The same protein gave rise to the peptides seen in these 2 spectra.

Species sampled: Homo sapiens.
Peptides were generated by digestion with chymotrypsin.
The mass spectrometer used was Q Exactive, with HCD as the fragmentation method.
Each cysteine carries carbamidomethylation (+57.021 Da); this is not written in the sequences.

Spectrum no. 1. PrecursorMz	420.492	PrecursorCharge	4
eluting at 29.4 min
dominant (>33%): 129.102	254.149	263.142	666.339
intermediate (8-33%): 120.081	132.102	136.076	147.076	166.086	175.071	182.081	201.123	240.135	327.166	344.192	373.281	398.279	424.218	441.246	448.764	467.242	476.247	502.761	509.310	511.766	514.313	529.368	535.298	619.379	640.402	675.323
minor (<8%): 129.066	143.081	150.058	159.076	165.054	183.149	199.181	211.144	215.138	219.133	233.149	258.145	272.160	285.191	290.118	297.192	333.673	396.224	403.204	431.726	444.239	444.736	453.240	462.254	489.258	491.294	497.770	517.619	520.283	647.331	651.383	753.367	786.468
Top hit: EKHKEVEAAQGVKIL (prob. 99%)
Ions assigned: 132.102 is y_1; 240.135 is b_2-H2O; 258.145 is b_2; 285.191 is GVK internal; 373.281 is y_3; 398.279 is GVKI internal; 403.204 is b_11(3+); 431.726 is b_7-H2O(2+); 467.242 is b_8-H2O(2+); 476.247 is b_8(2+); 502.761 is b_9-H2O(2+); 511.766 is b_9(2+); 514.313 is y_10(2+); 529.368 is y_5; 640.402 is y_6-NH3

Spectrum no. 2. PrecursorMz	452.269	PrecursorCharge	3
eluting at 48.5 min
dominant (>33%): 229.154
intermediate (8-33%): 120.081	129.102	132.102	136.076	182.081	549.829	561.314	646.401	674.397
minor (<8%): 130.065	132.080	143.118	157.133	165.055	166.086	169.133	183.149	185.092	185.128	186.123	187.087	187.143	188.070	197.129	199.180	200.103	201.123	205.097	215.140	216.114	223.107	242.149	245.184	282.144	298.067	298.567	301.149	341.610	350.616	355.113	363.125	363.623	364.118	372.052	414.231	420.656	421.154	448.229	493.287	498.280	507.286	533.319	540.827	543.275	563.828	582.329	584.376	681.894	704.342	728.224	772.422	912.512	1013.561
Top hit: GKDLEKTLAGLPL (prob. 99%)
Ions assigned: 132.102 is y_1; 186.123 is b_2; 229.154 is y_2; 242.149 is LAG internal; 301.149 is b_3; 414.231 is b_4; 498.280 is b_10-H2O(2+); 507.286 is b_10(2+); 543.275 is b_5; 563.828 is b_11(2+); 772.422 is b_7; 1013.561 is b_10

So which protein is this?
Eukaryotic translation initiation factor 5B (EIF5B, O60841).

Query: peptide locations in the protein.
EKHKEVEAAQGVKIL (920-934), GKDLEKTLAGLPL (935-947).

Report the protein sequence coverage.
28 of 1220 residues; coverage 2%.